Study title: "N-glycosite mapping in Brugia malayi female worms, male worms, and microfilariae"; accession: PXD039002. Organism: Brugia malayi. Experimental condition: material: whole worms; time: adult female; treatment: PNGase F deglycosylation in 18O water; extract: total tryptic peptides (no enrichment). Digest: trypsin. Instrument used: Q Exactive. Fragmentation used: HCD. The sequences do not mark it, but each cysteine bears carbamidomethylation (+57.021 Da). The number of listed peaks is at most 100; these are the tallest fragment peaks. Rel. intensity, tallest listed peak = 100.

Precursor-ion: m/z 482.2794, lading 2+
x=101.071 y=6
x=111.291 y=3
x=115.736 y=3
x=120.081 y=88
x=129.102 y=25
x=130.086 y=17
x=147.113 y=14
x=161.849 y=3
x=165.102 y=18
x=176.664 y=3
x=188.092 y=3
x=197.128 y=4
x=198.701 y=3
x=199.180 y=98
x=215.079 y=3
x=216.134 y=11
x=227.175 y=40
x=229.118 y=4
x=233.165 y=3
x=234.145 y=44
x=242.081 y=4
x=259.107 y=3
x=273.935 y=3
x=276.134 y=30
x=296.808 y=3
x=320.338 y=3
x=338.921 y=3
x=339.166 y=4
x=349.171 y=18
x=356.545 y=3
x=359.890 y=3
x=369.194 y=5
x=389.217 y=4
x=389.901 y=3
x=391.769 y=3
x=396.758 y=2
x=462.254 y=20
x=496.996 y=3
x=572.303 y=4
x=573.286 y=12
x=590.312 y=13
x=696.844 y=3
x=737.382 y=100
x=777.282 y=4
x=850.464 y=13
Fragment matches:
147.113,y1
234.145,y2
349.171,y3
462.254,y4
590.312,y5
737.382,y6
369.194,y6++
850.464,y7
227.175,b2
129.102,y1-H2O
130.086,y1-NH3
216.134,y2-H2O
572.303,y5-H2O
573.286,y5-NH3
199.180,a2
229.118,int. LD
276.134,int. FQ
389.217,int. LFQ
101.071,imm(Q)
120.081,imm(F)
Candidate: LLFQLDSK
Estimated confidence: 99%
Modified residues: none | Calculated mass: 962.5437 Da | Explained intensity: 86% | Bonds covered: 7 of 7 | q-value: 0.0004 | Observed mass: 962.544 Da | Residues whose order the peaks leave open: none